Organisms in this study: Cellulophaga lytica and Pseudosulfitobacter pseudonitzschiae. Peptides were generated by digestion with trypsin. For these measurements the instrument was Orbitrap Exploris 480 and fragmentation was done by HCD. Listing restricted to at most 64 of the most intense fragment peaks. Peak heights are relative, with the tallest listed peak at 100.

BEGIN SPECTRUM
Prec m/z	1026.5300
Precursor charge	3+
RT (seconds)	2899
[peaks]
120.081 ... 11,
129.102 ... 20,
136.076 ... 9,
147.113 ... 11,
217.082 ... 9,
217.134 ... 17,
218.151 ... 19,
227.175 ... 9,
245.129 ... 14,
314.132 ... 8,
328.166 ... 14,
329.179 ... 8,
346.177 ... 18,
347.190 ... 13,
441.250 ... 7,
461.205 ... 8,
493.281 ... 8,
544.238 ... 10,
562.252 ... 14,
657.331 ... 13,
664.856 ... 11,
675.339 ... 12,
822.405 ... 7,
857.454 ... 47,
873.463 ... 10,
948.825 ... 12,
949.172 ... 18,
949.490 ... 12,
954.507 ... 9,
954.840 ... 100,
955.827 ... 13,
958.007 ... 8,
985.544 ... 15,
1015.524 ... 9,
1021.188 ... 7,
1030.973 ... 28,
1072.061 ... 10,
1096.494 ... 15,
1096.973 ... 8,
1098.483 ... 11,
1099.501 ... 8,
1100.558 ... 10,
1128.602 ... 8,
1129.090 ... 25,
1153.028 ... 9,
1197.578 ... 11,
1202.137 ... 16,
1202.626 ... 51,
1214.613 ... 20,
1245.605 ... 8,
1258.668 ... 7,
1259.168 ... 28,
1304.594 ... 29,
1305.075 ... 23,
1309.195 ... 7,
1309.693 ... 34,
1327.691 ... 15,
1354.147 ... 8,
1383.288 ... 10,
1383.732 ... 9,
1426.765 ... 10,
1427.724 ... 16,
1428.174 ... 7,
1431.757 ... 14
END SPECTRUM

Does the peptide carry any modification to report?
No, none.

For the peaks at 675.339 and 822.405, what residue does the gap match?
The two peaks differ by 147.066; this matches phenylalanine (F), residue mass 147.068.

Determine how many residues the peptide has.
26 amino acid residues.

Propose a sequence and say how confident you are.
TDPFTLFNLDKEMVVLNDKPWNIEAK (secure)

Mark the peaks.
F immonium at 120.081 | y_1-H2O+ at 129.102 | y_1+ at 147.113 | b_2+ at 217.082 | y_2+ at 218.151 | b_3+ at 314.132 | internal PFT-H2O at 328.166 | y_3-H2O+ at 329.179 | internal PFT at 346.177 | y_3+ at 347.190 | b_4+ at 461.205 | y_8++ at 493.281 | b_5-H2O+ at 544.238 | b_5+ at 562.252 | b_6-H2O+ at 657.331 | b_6+ at 675.339 | b_7+ at 822.405 | y_7+ at 857.454 | y_24+++ at 954.507 | y_8+ at 985.544 | y_9+ at 1100.558 | y_19++ at 1128.602 | y_10-NH3+ at 1197.578 | y_20++ at 1202.137 | y_10+ at 1214.613 | y_21++ at 1258.668 | y_22++ at 1309.195 | y_11-H2O+ at 1309.693 | y_11+ at 1327.691 | y_12+ at 1426.765